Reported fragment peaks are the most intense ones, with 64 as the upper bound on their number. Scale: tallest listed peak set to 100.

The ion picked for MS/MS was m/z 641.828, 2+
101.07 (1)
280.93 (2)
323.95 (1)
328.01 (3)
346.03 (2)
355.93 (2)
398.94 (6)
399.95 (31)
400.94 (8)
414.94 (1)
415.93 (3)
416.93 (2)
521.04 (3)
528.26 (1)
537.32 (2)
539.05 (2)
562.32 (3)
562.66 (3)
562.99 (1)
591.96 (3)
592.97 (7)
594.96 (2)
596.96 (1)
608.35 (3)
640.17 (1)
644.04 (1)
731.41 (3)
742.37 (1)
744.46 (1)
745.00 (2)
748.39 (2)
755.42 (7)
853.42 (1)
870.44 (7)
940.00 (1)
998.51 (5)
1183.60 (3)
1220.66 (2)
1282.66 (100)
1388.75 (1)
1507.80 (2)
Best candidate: VGQQDFAAYRK
Estimated confidence: 90%
Elemental formula: C57H87N17O17; Monoisotopic mass: 1281.6466 Da; Share of listed intensity explained: 55%; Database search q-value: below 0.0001; Residues whose order the peaks leave open: G2-Q3, A8-K11
Marked peaks: imm Q 101.07; y4 537.32; y5 608.35; y6 755.42; y7-NH3 853.42; y7 870.44; y8 998.51; y10 1183.60; prec 1282.66

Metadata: Biological source: Pseudomonas fluorescens. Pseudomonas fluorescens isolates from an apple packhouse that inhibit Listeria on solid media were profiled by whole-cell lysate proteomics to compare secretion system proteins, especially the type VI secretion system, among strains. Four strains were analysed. Conditions of this sample: material: cells; medium: BHI broth; time: 24 h growth; extract: whole-cell lysate, tryptic digest. Enzyme used for proteolysis: trypsin. Measured on TripleTOF 6600.